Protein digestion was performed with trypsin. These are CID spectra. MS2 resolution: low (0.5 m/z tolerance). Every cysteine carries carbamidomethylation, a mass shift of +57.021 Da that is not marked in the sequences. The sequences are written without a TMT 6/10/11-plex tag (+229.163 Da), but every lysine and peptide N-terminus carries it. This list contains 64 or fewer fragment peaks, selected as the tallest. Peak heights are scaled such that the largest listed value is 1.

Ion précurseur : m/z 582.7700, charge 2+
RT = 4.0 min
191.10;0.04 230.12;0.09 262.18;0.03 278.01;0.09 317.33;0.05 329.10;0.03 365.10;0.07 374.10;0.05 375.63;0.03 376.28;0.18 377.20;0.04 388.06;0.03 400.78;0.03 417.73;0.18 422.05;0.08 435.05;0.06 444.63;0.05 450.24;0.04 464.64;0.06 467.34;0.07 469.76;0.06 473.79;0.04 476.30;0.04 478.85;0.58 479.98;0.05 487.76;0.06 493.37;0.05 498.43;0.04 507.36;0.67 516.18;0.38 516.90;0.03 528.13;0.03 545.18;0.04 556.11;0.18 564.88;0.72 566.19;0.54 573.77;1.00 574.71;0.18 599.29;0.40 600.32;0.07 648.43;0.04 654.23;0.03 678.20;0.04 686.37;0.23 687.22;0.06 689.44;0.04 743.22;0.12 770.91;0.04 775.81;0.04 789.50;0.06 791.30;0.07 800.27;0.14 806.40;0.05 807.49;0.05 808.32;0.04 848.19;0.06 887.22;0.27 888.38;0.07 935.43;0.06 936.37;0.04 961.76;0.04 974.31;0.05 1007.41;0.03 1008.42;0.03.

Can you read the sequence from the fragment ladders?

Given a precursor m/z of 582.7700 and a charge of 2+, the neutral mass equals 1163.525 Da.

y series, C-terminal end first, starting from the mass of water plus a proton (19.018):
y2 191.10: +172.08 = a gap that fits A + T, or D + G (order open)
y3 278.01: +86.91 = S
y4 365.10: +87.09 = S
y5 422.05: +56.95 = G
y6 478.85: +56.80 = G
y7 566.19: +87.34 = S
y? 791.30: +225.11 = a gap that fits P + Q (order open)
y? 848.19: +56.89 = G
The gap from the last y ion to the whole peptide (MH+) is 316.34, which corresponds to S with the terminal +229.16

b series, read from the N-terminus, starting from a proton (1.007):
b2 374.10: +373.09 = a gap that fits G + S, after taking off the terminal +229.16 (order open)
b4 528.13: +154.03 = a gap that fits G + P (order open)
b5 599.29: +71.16 = A
b6 686.37: +87.08 = S
b7 743.22: +56.85 = G
b8 800.27: +57.05 = G
b9 887.22: +86.95 = S
b10 974.31: +87.09 = S
Last b ion to whole peptide (MH+, less water): 172.21 = a gap that fits A + T, or D + G (order open)

Result: SG(154.03 Da)ASGGSS(172.08 Da), incomplete where a mass is shown.

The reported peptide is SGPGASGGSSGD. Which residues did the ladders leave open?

154.03: PG, 154.074 by calculation
172.08: GD, 172.048 by calculation
Calculated mass 1163.526 Da; observed 1163.525 Da.

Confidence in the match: 99%
Fragment annotation: 573.77 [precursor-H2O++]; 478.85 [y(6)]; 566.19 [y(7)]; 599.29 [b(5)]; 887.22 [b(9)]; 686.37 [b(6)]; 800.27 [b(8)]; 743.22 [b(7)]; 278.01 [y(3)]; 422.05 [y(5)]; 600.32 [b(5) M+1]; 791.30 [y(10)]; 888.38 [b(9) M+1]; 365.10 [y(4)]; 687.22 [b(6) M+1]; 848.19 [y(11)]; 374.10 [b(2)]; 479.98 [y(6) M+1]; 974.31 [b(10)]; 191.10 [y(2)]; 528.13 [b(4)]